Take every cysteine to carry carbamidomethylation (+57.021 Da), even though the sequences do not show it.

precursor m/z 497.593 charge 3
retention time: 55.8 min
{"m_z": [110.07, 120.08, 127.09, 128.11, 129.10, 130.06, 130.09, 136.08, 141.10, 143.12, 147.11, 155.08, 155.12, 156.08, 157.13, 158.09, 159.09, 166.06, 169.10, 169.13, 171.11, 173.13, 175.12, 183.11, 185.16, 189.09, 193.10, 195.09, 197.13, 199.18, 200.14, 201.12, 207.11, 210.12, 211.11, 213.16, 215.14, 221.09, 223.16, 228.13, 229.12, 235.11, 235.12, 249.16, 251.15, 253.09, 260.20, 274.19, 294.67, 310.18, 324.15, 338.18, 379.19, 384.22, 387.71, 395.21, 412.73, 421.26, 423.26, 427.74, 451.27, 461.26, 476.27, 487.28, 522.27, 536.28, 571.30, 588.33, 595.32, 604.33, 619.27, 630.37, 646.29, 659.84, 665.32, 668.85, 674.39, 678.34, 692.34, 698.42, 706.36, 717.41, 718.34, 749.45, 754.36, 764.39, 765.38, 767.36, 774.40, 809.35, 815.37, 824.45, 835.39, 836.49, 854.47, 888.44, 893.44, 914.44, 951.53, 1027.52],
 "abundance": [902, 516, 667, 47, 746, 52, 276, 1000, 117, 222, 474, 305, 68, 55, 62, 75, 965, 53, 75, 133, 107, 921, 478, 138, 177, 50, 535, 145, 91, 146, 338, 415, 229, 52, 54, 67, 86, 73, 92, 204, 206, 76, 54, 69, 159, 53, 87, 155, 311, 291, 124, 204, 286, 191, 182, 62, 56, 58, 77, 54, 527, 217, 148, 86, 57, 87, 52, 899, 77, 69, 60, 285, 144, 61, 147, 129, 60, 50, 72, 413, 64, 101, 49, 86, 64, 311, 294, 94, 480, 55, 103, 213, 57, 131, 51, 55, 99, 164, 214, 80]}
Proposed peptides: {"GPFTDHSGGLVIYK": "99%"}
Modifications: none; Calculated monoisotopic mass: 1489.7565 Da; Order not shown by the fragments: G1-P2, T4-D5, G8-V11
Peak identities: {"y1 +K": 147.11, "y2 +Y": 310.18, "y3 +I": 423.26, "y7": 749.45, "y8 +S": 836.49, "y9^2+ +H": 487.28, "y11^2+ +TD": 595.32, "y12^2+ +F": 668.85, "b2 +GP": 155.08, "y1-H2O": 129.10, "y1-NH3": 130.09, "y12-H2O^2+": 659.84, "a2": 127.09, "int(GGL)": 228.13, "imm H": 110.07, "imm F": 120.08, "imm Y": 136.08}
Probably mixed in: TVQVIPHITNEIK, 3+, precursor 497.96. Ions: b2 201.12, y2 260.20, y5 604.33, y6 717.41, y7 854.47, y8 951.53

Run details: Enzyme: trypsin. The mass spectrometer used was Orbitrap Exploris 480, with HCD as the fragmentation method.